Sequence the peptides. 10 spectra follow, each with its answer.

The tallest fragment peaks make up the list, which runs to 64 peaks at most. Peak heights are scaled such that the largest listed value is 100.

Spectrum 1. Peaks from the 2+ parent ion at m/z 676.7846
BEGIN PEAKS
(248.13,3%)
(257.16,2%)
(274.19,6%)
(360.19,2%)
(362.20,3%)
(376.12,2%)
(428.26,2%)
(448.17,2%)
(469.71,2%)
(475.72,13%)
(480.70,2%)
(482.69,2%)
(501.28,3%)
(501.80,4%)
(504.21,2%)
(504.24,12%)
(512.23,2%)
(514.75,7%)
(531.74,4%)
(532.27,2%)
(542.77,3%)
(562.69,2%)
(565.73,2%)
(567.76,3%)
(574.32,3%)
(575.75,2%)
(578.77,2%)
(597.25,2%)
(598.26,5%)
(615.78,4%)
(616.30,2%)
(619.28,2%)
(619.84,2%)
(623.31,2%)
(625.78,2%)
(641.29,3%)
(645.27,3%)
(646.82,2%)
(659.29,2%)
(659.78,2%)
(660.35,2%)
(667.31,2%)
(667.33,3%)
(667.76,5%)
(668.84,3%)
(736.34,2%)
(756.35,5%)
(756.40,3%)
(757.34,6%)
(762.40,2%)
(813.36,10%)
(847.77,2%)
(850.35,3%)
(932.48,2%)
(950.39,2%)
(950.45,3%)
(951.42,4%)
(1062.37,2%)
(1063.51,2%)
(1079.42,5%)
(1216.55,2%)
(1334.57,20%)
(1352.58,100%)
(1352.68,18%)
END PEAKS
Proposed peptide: C[Carbamidomethyl]ELHGHDDDVR
Confidence in the match: 0.90
Also possible: none found
Identified fragments:
* 274.19 = y2
* 504.24 = y4
* 619.28 = y5
* 756.35 = y6
* 813.36 = y7
* 950.39 = y8
* 475.72 = y8(2+)
* 1063.51 = y9
* 597.25 = b5
* 482.69 = b8(2+)
* 1079.42 = b9
* 257.16 = y2-NH3
* 1352.58 = parent

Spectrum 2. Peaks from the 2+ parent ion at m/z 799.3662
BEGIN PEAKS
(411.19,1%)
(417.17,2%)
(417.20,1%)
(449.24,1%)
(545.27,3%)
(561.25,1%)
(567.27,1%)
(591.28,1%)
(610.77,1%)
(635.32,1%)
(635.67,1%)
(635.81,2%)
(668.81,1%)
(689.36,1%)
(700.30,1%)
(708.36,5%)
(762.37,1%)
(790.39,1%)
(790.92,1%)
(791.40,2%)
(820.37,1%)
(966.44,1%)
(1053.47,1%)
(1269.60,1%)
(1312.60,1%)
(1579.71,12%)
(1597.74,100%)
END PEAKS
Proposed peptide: EAESKSEESTASGASK
Confidence in the match: 0.90
Also possible: none found
Identified fragments:
* 449.24 = y5
* 708.36 = y8
* 966.44 = y10
* 1053.47 = y11
* 591.28 = y12(2+)
* 417.17 = b4
* 545.27 = b5
* 820.37 = y9-NH3

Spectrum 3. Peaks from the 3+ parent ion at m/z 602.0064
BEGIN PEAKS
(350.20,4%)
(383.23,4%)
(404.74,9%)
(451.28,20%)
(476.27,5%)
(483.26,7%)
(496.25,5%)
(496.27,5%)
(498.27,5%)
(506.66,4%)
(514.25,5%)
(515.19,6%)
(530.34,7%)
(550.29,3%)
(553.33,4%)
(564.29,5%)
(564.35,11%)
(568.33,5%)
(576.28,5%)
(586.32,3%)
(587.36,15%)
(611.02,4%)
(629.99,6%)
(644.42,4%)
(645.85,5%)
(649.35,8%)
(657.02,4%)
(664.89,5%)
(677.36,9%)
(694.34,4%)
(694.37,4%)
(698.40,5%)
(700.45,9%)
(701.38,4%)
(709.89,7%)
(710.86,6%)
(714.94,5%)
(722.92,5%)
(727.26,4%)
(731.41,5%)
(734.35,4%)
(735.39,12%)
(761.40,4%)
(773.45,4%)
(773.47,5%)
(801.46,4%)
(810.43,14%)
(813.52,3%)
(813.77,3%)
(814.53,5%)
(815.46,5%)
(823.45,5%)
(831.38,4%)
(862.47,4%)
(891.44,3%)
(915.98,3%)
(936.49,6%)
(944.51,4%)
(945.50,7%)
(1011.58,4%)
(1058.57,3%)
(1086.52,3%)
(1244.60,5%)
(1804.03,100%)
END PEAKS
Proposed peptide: GRYVGSGKGELIGEILR
Confidence in the match: 0.90
Also possible: none found
Identified fragments:
* 530.34 = y4
* 587.36 = y5
* 700.45 = y6
* 813.52 = y7
* 564.35 = y10(2+)
* 664.89 = y13(2+)
* 476.27 = b4
* 496.25 = b10(2+)
* 815.46 = b16(2+)
* 1804.03 = parent

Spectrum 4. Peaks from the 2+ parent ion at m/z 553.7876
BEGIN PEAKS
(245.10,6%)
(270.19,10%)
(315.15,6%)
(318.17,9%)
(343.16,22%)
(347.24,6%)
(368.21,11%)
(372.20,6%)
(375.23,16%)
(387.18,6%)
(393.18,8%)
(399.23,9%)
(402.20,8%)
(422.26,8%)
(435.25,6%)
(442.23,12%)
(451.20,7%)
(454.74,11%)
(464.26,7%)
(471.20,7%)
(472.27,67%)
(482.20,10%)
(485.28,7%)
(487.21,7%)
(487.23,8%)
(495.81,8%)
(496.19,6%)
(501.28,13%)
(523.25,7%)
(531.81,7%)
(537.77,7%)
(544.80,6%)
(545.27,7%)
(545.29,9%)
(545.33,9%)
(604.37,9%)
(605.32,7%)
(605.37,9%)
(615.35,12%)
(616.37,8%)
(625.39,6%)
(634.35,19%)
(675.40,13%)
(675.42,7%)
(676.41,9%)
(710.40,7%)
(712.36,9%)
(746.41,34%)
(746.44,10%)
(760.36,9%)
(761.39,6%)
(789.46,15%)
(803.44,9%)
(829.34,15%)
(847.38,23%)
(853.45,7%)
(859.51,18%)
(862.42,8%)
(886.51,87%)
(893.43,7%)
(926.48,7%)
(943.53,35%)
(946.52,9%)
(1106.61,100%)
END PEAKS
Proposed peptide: YGPNAEKISK
Confidence in the match: 0.90
Also possible: none found
Identified fragments:
* 604.37 = y5
* 675.40 = y6
* 789.46 = y7
* 886.51 = y8
* 943.53 = y9
* 472.27 = y9(2+)
* 760.36 = b7
* 435.25 = y8-NH3(2+)
* 544.80 = parent-H2O(2+)
* 545.29 = parent-NH3(2+)

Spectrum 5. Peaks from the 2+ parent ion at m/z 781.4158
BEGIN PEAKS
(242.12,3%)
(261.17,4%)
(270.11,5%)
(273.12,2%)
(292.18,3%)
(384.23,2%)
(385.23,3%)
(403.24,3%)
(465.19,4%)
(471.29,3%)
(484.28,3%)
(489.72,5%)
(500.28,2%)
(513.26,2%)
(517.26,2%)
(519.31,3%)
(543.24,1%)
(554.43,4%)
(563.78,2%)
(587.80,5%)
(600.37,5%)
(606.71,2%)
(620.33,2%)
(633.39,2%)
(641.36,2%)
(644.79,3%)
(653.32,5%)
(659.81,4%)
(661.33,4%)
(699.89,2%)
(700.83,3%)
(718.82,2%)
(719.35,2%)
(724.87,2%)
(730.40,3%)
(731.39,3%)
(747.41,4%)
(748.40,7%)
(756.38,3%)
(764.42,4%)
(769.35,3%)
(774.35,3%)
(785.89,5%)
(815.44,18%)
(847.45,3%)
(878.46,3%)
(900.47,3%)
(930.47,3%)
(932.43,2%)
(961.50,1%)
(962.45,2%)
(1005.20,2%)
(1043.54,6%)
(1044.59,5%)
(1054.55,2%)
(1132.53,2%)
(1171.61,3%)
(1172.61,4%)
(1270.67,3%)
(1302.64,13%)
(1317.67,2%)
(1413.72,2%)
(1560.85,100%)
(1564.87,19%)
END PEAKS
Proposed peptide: YKVQLDPTVDEVR
Confidence in the match: 0.90
Also possible: none found
Identified fragments:
* 403.24 = y3
* 815.44 = y7
* 930.47 = y8
* 1043.54 = y9
* 1171.61 = y10
* 1270.67 = y11
* 699.89 = y12(2+)
* 519.31 = b4
* 747.41 = b6
* 1044.59 = b9
* 385.23 = y3-H2O
* 513.26 = y9-H2O(2+)
* 1172.61 = y10 M+1

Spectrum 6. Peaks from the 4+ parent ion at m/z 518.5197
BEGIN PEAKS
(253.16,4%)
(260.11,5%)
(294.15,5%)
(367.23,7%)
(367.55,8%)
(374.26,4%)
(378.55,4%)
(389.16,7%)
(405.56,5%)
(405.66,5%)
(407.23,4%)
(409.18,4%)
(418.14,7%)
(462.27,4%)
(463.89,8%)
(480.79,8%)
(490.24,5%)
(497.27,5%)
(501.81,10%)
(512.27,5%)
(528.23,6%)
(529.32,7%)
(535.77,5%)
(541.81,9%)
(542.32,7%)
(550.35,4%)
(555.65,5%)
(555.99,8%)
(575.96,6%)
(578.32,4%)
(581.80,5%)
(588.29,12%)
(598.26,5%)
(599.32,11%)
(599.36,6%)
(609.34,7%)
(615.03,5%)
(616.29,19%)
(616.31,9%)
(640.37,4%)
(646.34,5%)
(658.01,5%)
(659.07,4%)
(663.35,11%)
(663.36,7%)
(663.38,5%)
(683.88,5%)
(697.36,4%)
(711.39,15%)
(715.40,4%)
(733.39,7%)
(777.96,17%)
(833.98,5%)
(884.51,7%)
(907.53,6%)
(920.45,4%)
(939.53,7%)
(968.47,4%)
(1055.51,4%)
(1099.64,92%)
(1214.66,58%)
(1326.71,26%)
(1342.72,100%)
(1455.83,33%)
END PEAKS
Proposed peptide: VC[Carbamidomethyl]EQVLQDPTAKREELR
Confidence in the match: 0.90
Also possible: none found
Identified fragments:
* 1099.64 = y9
* 1214.66 = y10
* 405.56 = y10(3+)
* 1342.72 = y11
* 658.01 = y16(3+)
* 260.11 = b2
* 616.29 = b5
* 884.51 = y7-NH3
* 541.81 = y9-NH3(2+)
* 599.32 = y10-NH3(2+)
* 663.35 = y11-NH3(2+)
* 588.29 = a5
* 418.14 = int C[Carbamidomethyl]EQ

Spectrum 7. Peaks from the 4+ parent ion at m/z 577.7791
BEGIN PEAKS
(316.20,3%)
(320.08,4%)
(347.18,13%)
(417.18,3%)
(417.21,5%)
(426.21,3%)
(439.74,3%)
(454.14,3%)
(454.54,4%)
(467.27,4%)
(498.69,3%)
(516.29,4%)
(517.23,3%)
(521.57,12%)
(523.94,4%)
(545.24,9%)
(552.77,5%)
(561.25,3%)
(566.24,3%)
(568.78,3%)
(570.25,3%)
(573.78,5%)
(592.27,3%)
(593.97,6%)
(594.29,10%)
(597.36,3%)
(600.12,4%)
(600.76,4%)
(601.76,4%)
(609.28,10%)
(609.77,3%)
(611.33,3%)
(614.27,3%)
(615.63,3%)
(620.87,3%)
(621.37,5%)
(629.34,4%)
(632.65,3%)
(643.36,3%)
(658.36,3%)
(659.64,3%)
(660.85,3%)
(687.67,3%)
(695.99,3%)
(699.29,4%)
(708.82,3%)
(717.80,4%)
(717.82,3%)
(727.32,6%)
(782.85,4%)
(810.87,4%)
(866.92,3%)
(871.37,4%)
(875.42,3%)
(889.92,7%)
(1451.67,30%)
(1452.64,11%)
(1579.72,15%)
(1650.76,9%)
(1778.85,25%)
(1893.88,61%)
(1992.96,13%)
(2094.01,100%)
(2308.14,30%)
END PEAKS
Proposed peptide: TITVDKAQPHQGGAGRDNDGDR
Confidence in the match: 0.90
Also possible: none found
Identified fragments:
* 347.18 = y3
* 545.24 = y11(2+)
* 609.28 = y12(2+)
* 1451.67 = y14
* 1579.72 = y15
* 1650.76 = y16
* 1778.85 = y17
* 889.92 = y17(2+)
* 1893.88 = y18
* 1992.96 = y19
* 2094.01 = y20
* 316.20 = b3
* 600.76 = y12-NH3(2+)
* 717.82 = y14-NH3(2+)
* 658.36 = b13-H2O(2+)
* 2308.14 = parent

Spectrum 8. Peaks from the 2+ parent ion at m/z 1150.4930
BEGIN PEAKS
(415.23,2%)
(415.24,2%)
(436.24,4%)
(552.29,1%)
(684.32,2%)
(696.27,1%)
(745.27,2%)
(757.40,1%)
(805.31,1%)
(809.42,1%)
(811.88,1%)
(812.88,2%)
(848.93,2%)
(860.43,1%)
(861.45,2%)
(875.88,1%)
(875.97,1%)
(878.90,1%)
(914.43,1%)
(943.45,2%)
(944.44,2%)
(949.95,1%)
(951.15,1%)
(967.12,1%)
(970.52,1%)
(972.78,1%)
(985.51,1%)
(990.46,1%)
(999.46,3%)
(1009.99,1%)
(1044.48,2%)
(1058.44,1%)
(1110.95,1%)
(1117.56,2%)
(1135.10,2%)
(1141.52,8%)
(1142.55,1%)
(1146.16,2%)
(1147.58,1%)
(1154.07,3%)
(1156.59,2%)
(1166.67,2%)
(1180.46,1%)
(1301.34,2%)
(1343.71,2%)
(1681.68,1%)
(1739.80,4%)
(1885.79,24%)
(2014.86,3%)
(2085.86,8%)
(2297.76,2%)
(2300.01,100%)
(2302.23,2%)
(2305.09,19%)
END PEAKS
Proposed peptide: TLAEPGDWEC[Carbamidomethyl]PSC[Carbamidomethyl]DFVNFR
Confidence in the match: 0.90
Also possible: none found
Identified fragments:
* 436.24 = y3
* 1044.48 = y8
* 1141.52 = y9
* 1885.79 = y15
* 2014.86 = y16
* 2085.86 = y17
* 415.23 = b4
* 684.32 = b7
* 999.46 = b9
* 2300.01 = parent
* 745.27 = int PGDWEC[Carbamidomethyl]

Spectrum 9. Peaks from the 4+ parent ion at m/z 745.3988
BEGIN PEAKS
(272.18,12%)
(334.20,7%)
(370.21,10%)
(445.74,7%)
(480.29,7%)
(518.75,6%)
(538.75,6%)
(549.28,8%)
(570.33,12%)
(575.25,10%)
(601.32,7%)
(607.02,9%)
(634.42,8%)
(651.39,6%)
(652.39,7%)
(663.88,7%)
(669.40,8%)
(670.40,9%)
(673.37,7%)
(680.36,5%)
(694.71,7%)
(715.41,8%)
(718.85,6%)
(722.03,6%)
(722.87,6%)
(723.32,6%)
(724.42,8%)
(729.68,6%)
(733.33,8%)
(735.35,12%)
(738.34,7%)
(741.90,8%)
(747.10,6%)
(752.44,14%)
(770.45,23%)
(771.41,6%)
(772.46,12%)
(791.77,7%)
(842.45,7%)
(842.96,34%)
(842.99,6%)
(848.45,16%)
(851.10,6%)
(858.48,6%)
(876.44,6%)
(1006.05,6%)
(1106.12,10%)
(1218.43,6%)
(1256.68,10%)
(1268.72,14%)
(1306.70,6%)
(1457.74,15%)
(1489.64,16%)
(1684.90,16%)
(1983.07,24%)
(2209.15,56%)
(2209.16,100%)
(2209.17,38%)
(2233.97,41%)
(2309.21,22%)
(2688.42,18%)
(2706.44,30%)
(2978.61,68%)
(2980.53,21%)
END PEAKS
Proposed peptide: SGKPVTVTPEEGILIHVSQASLGEC[Carbamidomethyl]KNK
Confidence in the match: 0.90
Also possible: none found
Identified fragments:
* 549.28 = y4
* 735.35 = y6
* 848.45 = y7
* 1457.74 = y13
* 842.45 = y15(2+)
* 1983.07 = y18
* 2209.15 = y20
* 2706.44 = y25
* 370.21 = b4
* 570.33 = b6
* 669.40 = b7
* 770.45 = b8
* 2688.42 = y25-H2O
* 651.39 = b7-H2O
* 752.44 = b8-H2O
* 2978.61 = parent

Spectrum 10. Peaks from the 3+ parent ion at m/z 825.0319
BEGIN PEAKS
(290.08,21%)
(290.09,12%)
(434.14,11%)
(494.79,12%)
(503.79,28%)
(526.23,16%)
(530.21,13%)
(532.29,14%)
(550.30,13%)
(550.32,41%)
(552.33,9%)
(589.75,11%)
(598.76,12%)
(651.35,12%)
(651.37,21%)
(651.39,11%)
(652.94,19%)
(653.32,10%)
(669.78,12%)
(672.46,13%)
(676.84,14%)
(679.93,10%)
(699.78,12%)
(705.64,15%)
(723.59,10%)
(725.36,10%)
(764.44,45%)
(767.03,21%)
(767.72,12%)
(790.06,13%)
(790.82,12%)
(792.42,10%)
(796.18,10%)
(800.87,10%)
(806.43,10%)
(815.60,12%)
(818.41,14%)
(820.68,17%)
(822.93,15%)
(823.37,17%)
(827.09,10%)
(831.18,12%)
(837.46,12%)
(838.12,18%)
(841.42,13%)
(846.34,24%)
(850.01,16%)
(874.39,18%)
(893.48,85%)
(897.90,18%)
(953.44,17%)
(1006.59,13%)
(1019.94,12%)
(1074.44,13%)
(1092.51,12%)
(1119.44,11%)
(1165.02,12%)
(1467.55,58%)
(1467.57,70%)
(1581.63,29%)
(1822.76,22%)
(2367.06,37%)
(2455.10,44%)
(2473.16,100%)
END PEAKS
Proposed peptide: AKEEDETAC[Carbamidomethyl]SGC[Carbamidomethyl]ELELTGQAFK
Confidence in the match: 0.90
Also possible: none found
Identified fragments:
* 651.35 = y6
* 764.44 = y7
* 893.48 = y8
* 503.79 = y9(2+)
* 676.84 = y12(2+)
* 874.39 = b8
* 1467.55 = b13
* 790.82 = b14(2+)
* 1822.76 = b16
* 846.34 = b15-H2O(2+)
* 434.14 = int SGC[Carbamidomethyl]E

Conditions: Organism: Arabidopsis thaliana. Seedling proteins extracted in sucrose/Tris buffer, anti-GFP magnetic bead immunoprecipitation, DTT reduction, iodoacetamide alkylation, trypsin digestion; Easy-nLC 1200 coupled to timsTOF Pro LC-MS/MS. Conditions of this sample: material: seedlings; time: 10 days; extract: anti-GFP immunoprecipitation. Proteins were subjected to digestion with trypsin. Recorded with CID fragmentation (instrument: timsTOF Pro).